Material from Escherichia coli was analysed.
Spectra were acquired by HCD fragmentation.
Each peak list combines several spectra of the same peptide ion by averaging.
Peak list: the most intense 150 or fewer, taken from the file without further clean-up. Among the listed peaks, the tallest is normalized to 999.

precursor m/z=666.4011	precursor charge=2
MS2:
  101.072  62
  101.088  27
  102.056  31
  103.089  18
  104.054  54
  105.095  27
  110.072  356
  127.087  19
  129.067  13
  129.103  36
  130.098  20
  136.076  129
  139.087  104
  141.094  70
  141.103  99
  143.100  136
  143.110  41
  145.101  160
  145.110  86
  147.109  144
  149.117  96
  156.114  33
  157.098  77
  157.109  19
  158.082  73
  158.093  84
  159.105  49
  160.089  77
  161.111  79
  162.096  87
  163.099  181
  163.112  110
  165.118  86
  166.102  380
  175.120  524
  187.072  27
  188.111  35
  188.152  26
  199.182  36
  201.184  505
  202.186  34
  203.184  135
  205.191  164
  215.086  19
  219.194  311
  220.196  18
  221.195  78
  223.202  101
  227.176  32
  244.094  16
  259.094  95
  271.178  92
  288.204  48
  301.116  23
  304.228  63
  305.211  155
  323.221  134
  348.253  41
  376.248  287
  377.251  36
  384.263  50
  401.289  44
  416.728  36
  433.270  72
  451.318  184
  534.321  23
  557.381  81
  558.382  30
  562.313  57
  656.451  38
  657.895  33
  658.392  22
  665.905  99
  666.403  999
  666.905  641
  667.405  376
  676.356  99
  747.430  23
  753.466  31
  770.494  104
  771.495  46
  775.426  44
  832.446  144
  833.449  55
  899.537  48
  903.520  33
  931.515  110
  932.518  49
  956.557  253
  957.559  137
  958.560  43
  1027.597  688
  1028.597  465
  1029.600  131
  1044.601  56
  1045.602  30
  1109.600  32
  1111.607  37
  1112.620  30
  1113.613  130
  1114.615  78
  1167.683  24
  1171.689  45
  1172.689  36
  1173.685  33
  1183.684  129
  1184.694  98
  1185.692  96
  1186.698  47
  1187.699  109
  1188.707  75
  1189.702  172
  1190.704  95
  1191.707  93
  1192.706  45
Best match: (+304.21)-AGENVGVLLR, secure, 99%
Modified residues: an iTRAQ 8-plex tag on the N-terminus; Chemical formula: C51[13C]7H102N17[15N]O17; Bond coverage: 9 of 9
Annotation:
mz,ion
102.056,Imm-E
157.109,y1-H2O
158.093,y1-NH3
175.120,y1
271.178,y2-NH3
288.204,y2
301.116,int(GEN)
305.211,whole tag
348.253,a1
376.248,b1
377.251,b1 13C
384.263,y3-NH3
401.289,y3
433.270,b2
534.321,a3
557.381,y5
558.382,y5 13C
562.313,b3
656.451,y6
657.895,precursor-NH3++
658.392,precursor-NH3++ 13C
666.403,precursor++
666.905,precursor++ 13C
667.405,precursor++ 13C2
676.356,b4
747.430,a5
753.466,y7-NH3
770.494,y7
771.495,y7 13C
775.426,b5
832.446,b6
833.449,b6 13C
899.537,y8
903.520,a7
931.515,b7
932.518,b7 13C
956.557,y9
957.559,y9 13C
958.560,y9 13C2
1027.597,b8-NH3
1028.597,b8-NH3 13C
1029.600,b8-NH3 13C2
1044.601,b8
1045.602,b8 13C